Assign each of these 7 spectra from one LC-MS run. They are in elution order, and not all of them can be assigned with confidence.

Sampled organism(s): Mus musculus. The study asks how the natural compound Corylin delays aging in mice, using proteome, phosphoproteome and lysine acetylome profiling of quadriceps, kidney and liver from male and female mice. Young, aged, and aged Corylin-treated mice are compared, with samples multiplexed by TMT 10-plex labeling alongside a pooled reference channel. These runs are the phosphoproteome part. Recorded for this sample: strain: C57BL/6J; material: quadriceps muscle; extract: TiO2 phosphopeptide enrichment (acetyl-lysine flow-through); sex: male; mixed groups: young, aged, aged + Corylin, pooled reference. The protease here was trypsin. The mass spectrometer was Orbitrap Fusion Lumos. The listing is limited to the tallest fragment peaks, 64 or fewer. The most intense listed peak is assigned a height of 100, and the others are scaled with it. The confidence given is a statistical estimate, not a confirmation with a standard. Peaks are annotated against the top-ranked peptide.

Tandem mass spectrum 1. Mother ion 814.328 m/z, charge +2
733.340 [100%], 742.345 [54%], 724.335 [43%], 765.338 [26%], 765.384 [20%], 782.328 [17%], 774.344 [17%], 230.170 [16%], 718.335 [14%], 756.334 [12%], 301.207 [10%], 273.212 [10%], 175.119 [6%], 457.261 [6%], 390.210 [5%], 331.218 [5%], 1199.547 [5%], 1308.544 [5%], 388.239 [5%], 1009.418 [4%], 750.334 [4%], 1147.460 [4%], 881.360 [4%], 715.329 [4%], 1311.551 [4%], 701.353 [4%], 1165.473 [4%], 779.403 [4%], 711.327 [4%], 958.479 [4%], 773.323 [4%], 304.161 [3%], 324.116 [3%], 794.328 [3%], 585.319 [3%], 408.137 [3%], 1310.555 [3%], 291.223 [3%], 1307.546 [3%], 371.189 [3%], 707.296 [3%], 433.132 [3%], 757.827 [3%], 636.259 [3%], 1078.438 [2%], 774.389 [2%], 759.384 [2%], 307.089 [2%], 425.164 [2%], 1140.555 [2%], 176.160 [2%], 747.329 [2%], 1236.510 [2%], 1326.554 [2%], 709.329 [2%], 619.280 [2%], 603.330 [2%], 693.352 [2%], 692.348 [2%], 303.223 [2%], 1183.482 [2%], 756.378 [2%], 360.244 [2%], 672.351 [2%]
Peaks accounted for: 175.12 y1, 230.17 cleaved tag, 273.21 a1, 301.21 b1, 307.09 y2-NH3, 324.12 y2, 360.24 a2, 388.24 b2, 408.14 y3-NH3, 425.16 y3, 457.26 b3-H2O, 585.32 b4-H2O, 603.33 b4, 636.26 y6-CH4SO, 672.35 b5-H3PO4, 707.30 y7-CH4SO, 759.38 b6-H3PO4, 765.34 p-H3PO4²⁺, 782.33 p-CH4SO²⁺, 794.33 y8-CH4SO, 958.48 b9-H3PO4
Putative peptide: [TMT6plex]-ASSQS[Phospho]SAGAM[Oxidation]TC[Methylthio]R [0.60]; or [TMT6plex]-ASSQSS[Phospho]AGAM[Oxidation]TC[Methylthio]R [0.30]; or [TMT6plex]-ASS[Phospho]QSSAGAM[Oxidation]TC[Methylthio]R [0.05]
The fragments leave the site open.
Source protein: Myomesin 2 (Myom2, Q14BI5)
Protein positions: 57-69
Measured neutral mass: 1626.641 Da

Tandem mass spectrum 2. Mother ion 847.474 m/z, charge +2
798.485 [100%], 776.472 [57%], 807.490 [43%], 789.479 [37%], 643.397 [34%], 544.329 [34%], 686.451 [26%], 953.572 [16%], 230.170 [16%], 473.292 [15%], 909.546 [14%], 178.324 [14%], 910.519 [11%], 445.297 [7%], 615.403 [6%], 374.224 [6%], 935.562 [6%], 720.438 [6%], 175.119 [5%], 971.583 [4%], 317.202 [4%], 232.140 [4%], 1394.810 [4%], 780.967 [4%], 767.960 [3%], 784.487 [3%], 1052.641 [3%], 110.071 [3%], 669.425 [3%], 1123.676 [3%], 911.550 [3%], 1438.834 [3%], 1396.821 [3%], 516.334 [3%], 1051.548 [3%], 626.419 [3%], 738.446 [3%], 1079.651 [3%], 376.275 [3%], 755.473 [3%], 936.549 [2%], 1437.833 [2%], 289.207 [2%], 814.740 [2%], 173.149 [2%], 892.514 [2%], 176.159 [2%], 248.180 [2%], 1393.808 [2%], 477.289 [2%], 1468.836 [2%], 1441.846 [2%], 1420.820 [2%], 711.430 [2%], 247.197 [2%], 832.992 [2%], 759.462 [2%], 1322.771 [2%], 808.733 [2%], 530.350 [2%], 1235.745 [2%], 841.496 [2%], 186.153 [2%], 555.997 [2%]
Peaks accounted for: 175.12 y1, 230.17 cleaved tag, 232.14 y2, 289.21 a1, 317.20 b1, 374.22 b2, 445.30 a3, 473.29 b3, 477.29 y7-H3PO4²⁺, 516.33 a4, 544.33 b4, 615.40 a5, 643.40 b5, 669.43 y4-NH3, 686.45 y4, 711.43 b11-H3PO4²⁺, 755.47 y5-H3PO4, 798.49 p-H3PO4²⁺, 841.50 b7, 910.52 b8-H3PO4, 953.57 y7-H3PO4, 1051.55 y7, 1052.64 y8-H3PO4, 1123.68 y9-H3PO4
Putative peptide: [TMT6plex]-SGVAVPTS[Phospho]PK[TMT6plex]GR [0.99]
Mods: a TMT 6/10/11-plex tag on the N-terminus, phosphorylation on S8 and a TMT 6/10/11-plex tag on K10
Molecular formula: C65[13C]8H127N18[15N]2O23P
Calculated mass: 1692.9330 Da
Bond coverage: 9 of 11
Source protein: Programmed cell death protein 4 (Pdcd4, Q61823)
Protein positions: 87-98
Measured neutral mass: 1692.933 Da

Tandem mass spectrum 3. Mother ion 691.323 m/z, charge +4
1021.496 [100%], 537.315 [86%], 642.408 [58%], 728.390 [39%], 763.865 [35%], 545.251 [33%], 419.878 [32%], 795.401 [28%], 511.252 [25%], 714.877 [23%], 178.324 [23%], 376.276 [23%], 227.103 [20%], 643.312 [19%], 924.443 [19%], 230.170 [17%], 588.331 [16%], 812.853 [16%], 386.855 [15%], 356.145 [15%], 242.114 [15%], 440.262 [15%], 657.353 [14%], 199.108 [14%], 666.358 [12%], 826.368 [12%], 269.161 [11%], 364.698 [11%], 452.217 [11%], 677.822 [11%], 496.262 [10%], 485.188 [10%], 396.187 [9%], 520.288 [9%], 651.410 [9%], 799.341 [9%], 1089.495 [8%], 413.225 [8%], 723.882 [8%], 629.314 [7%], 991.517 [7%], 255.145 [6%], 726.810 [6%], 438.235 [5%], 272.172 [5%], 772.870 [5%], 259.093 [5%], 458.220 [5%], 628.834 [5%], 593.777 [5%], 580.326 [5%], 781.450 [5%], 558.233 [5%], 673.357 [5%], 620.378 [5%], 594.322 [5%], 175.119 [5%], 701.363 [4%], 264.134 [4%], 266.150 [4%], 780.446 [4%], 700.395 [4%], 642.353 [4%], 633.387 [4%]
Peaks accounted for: 175.12 y1, 199.11 internal PE-CO, 227.10 internal PE, 230.17 cleaved tag, 255.15 y2-NH3, 259.09 internal EE, 266.15 internal APP, 269.16 y5²⁺, 272.17 y2, 356.15 internal PEE, 364.70 b5-H3PO4²⁺, 413.23 b6-H3PO4²⁺, 440.26 y4, 485.19 internal PEEE, 511.25 y9²⁺, 520.29 y5-NH3, 537.32 y5, 545.25 b8-H3PO4²⁺, 558.23 internal PPS[Phospho]PV, 588.33 b3, 593.78 b9-H3PO4²⁺, 643.31 b10-H3PO4²⁺, 657.35 b4-H3PO4, 666.36 y6, 726.81 b11-H2O²⁺, 728.39 b5-H3PO4, 772.87 b13-H3PO4²⁺, 795.40 y7, 812.85 b13-H2O²⁺, 826.37 b5, 924.44 y8, 1021.50 y9, 1089.50 b8-H3PO4
Putative peptide: [TMT6plex]-RSDS[Phospho]APPS[Phospho]PVSATVPEEEPPAPR [0.95]
Mods: a TMT 6/10/11-plex tag on the N-terminus, phosphorylation on S4 and phosphorylation on S8
Molecular formula: C109[13C]4H183N30[15N]O45P2
Calculated mass: 2761.2564 Da
Bond coverage: 10 of 22
Source protein: Junctophilin-2 (Jph2, Q9ET78)
Protein positions: 590-612
Measured neutral mass: 2761.263 Da

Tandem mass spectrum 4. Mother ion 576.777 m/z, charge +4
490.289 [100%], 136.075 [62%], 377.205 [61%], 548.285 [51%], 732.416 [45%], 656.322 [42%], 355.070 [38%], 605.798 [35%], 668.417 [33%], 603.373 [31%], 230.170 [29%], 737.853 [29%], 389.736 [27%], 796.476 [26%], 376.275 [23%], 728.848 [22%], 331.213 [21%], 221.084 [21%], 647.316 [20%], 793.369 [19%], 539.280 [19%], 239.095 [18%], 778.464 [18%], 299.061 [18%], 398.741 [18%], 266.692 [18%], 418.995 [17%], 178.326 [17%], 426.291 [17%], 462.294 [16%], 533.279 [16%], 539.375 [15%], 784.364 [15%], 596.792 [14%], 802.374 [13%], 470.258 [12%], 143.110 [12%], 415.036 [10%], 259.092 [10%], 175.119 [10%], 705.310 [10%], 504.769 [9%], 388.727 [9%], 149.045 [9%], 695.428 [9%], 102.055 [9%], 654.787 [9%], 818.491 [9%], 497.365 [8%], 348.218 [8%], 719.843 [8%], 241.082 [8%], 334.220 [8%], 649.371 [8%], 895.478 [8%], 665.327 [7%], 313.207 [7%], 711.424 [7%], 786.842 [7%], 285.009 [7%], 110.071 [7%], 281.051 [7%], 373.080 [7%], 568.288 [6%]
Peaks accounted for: 102.06 immonium E, 136.08 immonium Y, 175.12 y1, 230.17 cleaved tag, 266.69 y2²⁺, 331.21 y3²⁺, 377.21 b1, 388.73 y4²⁺, 426.29 b2-CH4SO, 462.29 a2, 470.26 y5²⁺, 490.29 b2, 504.77 y6-H3PO4²⁺, 539.38 b3-CH4SO, 548.29 y7-H3PO4²⁺, 603.37 b3, 605.80 y8-H3PO4²⁺, 654.79 y8²⁺, 656.32 y9-H3PO4²⁺, 668.42 b4-CH4SO, 705.31 y9²⁺, 732.42 b4, 737.85 y10-H3PO4²⁺, 786.84 y10²⁺, 802.37 y11-H3PO4²⁺, 895.48 b5
Putative peptide: [TMT6plex]-M[Oxidation]LLEYTDSS[Phospho]YDEK[TMT6plex]R [0.90]; or [TMT6plex]-M[Oxidation]LLEYTDS[Phospho]SYDEK[TMT6plex]R [0.10]
The fragments leave the site open.
Mods: a TMT 6/10/11-plex tag on the N-terminus, oxidation on M1, phosphorylation on S9 and a TMT 6/10/11-plex tag on K13
Molecular formula: C91[13C]8H157N20[15N]2O36PS
Calculated mass: 2303.0798 Da
Bond coverage: 11 of 13
Source protein: Glutathione S-transferase Mu 1 (Gstm1, P10649)
Protein positions: 19-32
Measured neutral mass: 2303.079 Da

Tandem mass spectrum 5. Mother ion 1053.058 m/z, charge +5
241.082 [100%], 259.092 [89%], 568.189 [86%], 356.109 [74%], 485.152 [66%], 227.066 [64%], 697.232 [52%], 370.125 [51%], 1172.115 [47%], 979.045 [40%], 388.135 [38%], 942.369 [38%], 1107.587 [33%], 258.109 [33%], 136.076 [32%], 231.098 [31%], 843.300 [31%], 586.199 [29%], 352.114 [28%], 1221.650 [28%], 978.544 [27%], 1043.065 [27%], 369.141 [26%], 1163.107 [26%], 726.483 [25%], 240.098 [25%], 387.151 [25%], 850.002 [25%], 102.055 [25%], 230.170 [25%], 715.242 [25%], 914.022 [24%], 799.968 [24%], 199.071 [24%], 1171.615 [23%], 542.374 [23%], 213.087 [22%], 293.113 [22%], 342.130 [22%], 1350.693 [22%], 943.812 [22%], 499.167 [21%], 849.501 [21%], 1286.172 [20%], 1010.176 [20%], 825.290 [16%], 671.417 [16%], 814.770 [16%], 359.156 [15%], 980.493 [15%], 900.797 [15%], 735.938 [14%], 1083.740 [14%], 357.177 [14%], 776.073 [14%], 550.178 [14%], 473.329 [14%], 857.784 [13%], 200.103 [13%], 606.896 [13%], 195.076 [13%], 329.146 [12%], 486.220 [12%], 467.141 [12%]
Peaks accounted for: 102.06 immonium E, 136.08 immonium Y, 227.07 b2-H3PO4, 230.17 cleaved tag, 329.15 internal EAQ, 356.11 b3-H3PO4, 357.18 internal EQV, 359.16 internal TEQ, 369.14 internal EEQ-H2O, 370.13 internal EEE-H2O, 387.15 internal EEQ, 388.14 internal EEE, 473.33 y2, 485.15 b4-H3PO4, 486.22 internal EQVE, 542.37 y5²⁺, 586.20 b5-H3PO4, 606.90 y6²⁺, 671.42 y7²⁺, 715.24 b6-H3PO4, 726.48 y4, 735.94 y8²⁺, 799.97 y9²⁺, 843.30 b7-H3PO4, 849.50 y10²⁺, 850.00 y10²⁺ iso1, 914.02 y11²⁺, 942.37 b8-H3PO4, 978.54 y12²⁺, 979.05 y12²⁺ iso1, 1043.07 y13²⁺, 1083.74 y5, 1107.59 y14²⁺, 1163.11 y15-NH3²⁺, 1171.62 y15²⁺, 1172.12 y15²⁺ iso1
Putative peptide: [Acetyl]-S[Phospho]DEETEQVEEQYEEEEEAQEEEVQEEEEVQEEEK[TMT6plex]PRPK[TMT6plex] [0.99]
Mods: acetylation on the N-terminus, phosphorylation on S1, a TMT 6/10/11-plex tag on K34 and a TMT 6/10/11-plex tag on K38
Molecular formula: C209[13C]8H333N50[15N]2O97P
Calculated mass: 5260.2670 Da
Bond coverage: 13 of 37
Source protein: Isoform A6e17 of Troponin T, fast skeletal muscle (Tnnt3, Q9QZ47-6)
Protein positions: 2-39
Measured neutral mass: 5260.254 Da

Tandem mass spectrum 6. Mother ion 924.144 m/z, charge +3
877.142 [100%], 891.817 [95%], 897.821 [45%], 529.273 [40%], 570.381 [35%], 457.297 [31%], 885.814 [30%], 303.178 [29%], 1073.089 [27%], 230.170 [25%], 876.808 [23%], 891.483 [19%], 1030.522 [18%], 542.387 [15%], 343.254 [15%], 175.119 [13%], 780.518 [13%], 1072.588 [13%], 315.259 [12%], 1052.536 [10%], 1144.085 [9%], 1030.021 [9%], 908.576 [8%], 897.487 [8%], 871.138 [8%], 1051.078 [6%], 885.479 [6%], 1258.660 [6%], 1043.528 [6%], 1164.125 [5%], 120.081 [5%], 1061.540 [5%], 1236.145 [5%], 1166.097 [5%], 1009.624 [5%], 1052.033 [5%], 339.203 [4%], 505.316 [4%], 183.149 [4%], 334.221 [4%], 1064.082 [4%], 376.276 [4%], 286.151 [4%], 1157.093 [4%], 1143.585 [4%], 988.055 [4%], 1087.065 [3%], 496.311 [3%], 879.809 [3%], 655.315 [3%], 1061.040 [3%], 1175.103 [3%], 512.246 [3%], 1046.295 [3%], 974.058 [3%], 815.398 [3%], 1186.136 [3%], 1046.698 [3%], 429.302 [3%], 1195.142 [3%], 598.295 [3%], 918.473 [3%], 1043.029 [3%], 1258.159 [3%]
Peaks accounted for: 120.08 immonium F, 175.12 y1, 230.17 cleaved tag, 286.15 y2-NH3, 303.18 y2, 315.26 a1, 339.20 internal PIQ, 343.25 b1, 429.30 a2, 457.30 b2, 512.25 y4-NH3, 529.27 y4, 542.39 a3, 570.38 b3, 598.30 y5-H3PO4, 780.52 b5, 891.48 p-H3PO4³⁺, 908.58 b6, 918.47 p-NH3³⁺, 1009.62 b7, 1052.03 y18-H3PO4²⁺, 1052.54 y18-H3PO4²⁺ iso1, 1072.59 b17-H3PO4²⁺, 1073.09 b17-H3PO4²⁺ iso1
Putative peptide: [TMT6plex]-INLPIQTFSALNFRETS[Phospho]PEQR [0.95]
Mods: a TMT 6/10/11-plex tag on the N-terminus and phosphorylation on S17
Molecular formula: C117[13C]4H194N32[15N]O39P
Calculated mass: 2769.4054 Da
Bond coverage: 9 of 20
Source protein: Desmin (Des, P31001)
Protein positions: 415-435
Measured neutral mass: 2769.410 Da

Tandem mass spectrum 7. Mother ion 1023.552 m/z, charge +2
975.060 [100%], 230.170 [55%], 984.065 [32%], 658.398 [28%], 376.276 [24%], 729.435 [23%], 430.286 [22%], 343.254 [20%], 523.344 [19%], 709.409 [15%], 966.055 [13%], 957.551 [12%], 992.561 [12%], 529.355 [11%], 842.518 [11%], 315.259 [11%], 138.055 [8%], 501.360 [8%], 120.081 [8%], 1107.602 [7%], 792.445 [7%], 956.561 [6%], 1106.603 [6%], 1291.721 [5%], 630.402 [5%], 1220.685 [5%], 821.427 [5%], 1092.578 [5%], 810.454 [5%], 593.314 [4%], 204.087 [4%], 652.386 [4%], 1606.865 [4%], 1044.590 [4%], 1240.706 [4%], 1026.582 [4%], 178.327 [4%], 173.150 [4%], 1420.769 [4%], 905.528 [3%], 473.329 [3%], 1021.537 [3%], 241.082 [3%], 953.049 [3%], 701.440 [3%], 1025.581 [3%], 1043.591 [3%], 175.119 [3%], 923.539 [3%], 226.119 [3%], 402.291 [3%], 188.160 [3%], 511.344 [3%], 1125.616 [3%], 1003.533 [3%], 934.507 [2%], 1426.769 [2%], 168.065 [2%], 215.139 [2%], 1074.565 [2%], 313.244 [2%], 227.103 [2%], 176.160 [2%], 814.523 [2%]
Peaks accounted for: 120.08 immonium F, 215.14 internal LT, 230.17 cleaved tag, 315.26 a1, 343.25 b1, 376.28 y1, 402.29 a2, 430.29 b2, 501.36 a3, 511.34 b3-H2O, 523.34 y2, 529.36 b3, 630.40 a4, 652.39 y3, 658.40 b4, 701.44 a5, 709.41 y4, 729.44 b5, 792.45 y5-H2O, 810.45 y5, 814.52 a6, 842.52 b6, 905.53 y6-H2O, 923.54 y6, 956.56 b7, 992.56 y7-H3PO4, 1025.58 b8-H3PO4, 1026.58 b8-H3PO4 iso1, 1106.60 y8-H3PO4, 1107.60 y8-H3PO4 iso1
Putative peptide: [TMT6plex]-LSVEALNS[Phospho]LTGEFK[TMT6plex] [0.80]; or [TMT6plex]-LSVEALNSLT[Phospho]GEFK[TMT6plex] [0.15]
The fragments leave the site open.
Source protein: Creatine kinase M-type (Ckm, P07310)
Protein positions: 157-170
Measured neutral mass: 2045.089 Da